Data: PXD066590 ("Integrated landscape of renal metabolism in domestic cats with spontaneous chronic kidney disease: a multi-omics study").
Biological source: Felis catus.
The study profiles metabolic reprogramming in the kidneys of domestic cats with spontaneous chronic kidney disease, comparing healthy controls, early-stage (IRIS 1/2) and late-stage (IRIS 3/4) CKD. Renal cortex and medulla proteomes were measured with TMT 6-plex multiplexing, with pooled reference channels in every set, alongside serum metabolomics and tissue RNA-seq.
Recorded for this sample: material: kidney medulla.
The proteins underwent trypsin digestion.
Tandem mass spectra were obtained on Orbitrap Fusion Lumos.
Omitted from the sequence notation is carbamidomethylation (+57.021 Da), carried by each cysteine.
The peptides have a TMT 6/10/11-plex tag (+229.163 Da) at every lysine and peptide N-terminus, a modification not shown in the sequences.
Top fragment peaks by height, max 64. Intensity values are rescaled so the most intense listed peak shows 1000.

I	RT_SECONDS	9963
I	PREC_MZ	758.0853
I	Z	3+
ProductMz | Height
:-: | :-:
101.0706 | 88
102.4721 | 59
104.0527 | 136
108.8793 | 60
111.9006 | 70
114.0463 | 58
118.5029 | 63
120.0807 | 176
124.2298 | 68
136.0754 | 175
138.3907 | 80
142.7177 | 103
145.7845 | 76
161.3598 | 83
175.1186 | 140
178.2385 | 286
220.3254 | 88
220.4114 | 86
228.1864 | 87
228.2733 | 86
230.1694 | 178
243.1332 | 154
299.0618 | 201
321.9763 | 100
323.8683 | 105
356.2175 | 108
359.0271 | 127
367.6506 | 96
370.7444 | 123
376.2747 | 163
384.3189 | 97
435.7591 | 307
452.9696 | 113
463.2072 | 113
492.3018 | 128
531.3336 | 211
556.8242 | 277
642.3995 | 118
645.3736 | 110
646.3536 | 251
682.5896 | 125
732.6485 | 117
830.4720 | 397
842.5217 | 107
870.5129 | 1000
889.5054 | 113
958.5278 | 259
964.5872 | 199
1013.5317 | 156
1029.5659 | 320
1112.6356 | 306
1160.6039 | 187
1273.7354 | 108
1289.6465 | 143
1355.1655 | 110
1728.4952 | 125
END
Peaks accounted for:
m/z 175.1186: y1
m/z 646.3536: y5
m/z 830.4720: y7
m/z 958.5278: y8
m/z 1029.5659: y9
m/z 1160.6039: y10
m/z 1289.6465: y11
m/z 531.3336: b3
m/z 870.5129: b6
m/z 1112.6356: b8
m/z 842.5217: a6
m/z 356.2175: internal ELL
m/z 101.0706: Q immonium
m/z 104.0527: M immonium
m/z 230.1694: cleaved tag
Suggested sequence: LSTPELLEMAQALEQTLR
P(correct): 0.99
Also possible: nothing close
Mods: only the fixed ones; Elemental formula: C96[13C]4H171N24[15N]O32S; Share of listed intensity explained: 43%; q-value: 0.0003; From protein: eEF1A lysine and N-terminal methyltransferase (METTL13, A0ABI7WD56); Position in protein: 660-677; Protein's organism: Felis catus; Observed mass: 2271.234 Da